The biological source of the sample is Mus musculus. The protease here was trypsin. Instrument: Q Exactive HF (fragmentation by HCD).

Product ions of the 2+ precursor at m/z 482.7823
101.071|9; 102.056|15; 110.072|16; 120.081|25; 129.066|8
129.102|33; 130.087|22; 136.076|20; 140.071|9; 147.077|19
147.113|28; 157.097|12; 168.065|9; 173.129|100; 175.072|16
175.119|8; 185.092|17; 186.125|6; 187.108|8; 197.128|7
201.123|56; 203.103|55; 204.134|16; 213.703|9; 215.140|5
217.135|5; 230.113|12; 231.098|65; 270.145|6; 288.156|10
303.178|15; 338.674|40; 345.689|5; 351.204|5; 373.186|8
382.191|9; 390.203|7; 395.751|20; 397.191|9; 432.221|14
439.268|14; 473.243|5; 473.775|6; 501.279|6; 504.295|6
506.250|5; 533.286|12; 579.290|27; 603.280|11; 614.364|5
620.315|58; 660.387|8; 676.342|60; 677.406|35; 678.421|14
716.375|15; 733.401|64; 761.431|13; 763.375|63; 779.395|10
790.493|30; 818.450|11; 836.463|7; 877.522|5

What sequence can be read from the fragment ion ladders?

Since the precursor at m/z 482.7823 has charge 2+, its neutral mass is 963.550 Da.

From a start of water plus a proton (19.018), the y ions read from the C-terminal end:
y1 147.113: +128.095 = K
y2 204.134: +57.021 = G
y3 351.204: +147.070 = F
y? 677.406: +326.202 = an open gap
y? 790.493: +113.087 = L/I
y? 877.522: +87.029 = S
From the final y ion to the whole peptide (MH+): 87.04 = S

b ladder (N-terminus first), start = proton (1.007):
b2 175.072: +174.065 = possibly A + C, or S + S
b3 288.156: +113.084 = L/I
b5 501.279: +213.123 = possibly G + R, or N + V
b6 614.364: +113.085 = L/I
b7 761.431: +147.067 = F
b8 818.450: +57.019 = G
The whole peptide (MH+ - H2O) lies 128.10 above the last b ion, matching K

Combined: SSL[gap 213.123]LFGK. These steps give only the mass of each gap. Mass does not tell L from I, so L stands for either.

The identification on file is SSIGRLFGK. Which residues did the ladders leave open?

213.123 = GR (calculated 213.123)
Calculated mass 963.550 Da; observed 963.550 Da.

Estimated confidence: firm, 99%
Interpreted peaks: y1 at 147.113, y2 at 204.134, y3 at 351.204, y6 at 677.406, y7 at 790.493, y7^2+ at 395.751, y8 at 877.522, y8^2+ at 439.268, b2 at 175.072, b3 at 288.156, b5 at 501.279, b6 at 614.364, b7 at 761.431, b8 at 818.450, y1-H2O at 129.102, y1-NH3 at 130.087, y2-H2O at 186.125, y2-NH3 at 187.108, y6-NH3 at 660.387, b3-H2O at 270.145, a2 at 147.077, prec-H2O^2+ at 473.775, imm(F) at 120.081